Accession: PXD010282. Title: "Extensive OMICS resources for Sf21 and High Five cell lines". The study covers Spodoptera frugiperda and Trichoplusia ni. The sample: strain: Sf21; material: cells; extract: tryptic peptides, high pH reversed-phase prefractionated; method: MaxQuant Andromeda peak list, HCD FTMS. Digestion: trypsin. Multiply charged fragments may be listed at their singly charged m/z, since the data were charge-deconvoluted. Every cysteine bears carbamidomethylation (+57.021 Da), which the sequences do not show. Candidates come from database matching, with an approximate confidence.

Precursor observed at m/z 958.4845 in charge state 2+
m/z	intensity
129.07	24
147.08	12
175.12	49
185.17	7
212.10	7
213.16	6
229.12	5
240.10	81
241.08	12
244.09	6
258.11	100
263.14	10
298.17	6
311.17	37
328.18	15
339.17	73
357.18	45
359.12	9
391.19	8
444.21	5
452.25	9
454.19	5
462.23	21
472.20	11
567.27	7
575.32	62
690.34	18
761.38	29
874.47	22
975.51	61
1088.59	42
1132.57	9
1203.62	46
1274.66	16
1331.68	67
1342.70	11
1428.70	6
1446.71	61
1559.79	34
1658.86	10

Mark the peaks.
175.12: y1 +R
391.19: y3 +TD
462.23: y4 +A
575.32: y5 +I
690.34: y6 +D
761.38: y7 +A
874.47: y8 +L
975.51: y9 +T
1088.59: y10 +I
1203.62: y11 +D
1274.66: y12 +A
1331.68: y13 +G
1446.71: y14 +D
1559.79: y15 +L
1658.86: y16 +V
258.11: b2 +EQ
357.18: b3 +V
1428.70: y14-H2O
240.10: b2-H2O
241.08: b2-NH3
339.17: b3-H2O
452.25: b4-H2O
567.27: b5-H2O
129.07: internal-GA
185.17: internal-VL-CO
213.16: internal-VL
229.12: internal-LD
244.09: internal-DGA
328.18: internal-VLD
359.12: internal-DGAD

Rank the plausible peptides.
EQVLDGADITLADIATDR - almost certain, 99%

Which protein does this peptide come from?
Protein transport protein sec16 (LOC118262578, A0A9R0EXU5, Spodoptera frugiperda), residues 803 to 820; it is shared, with other genes numbering 1.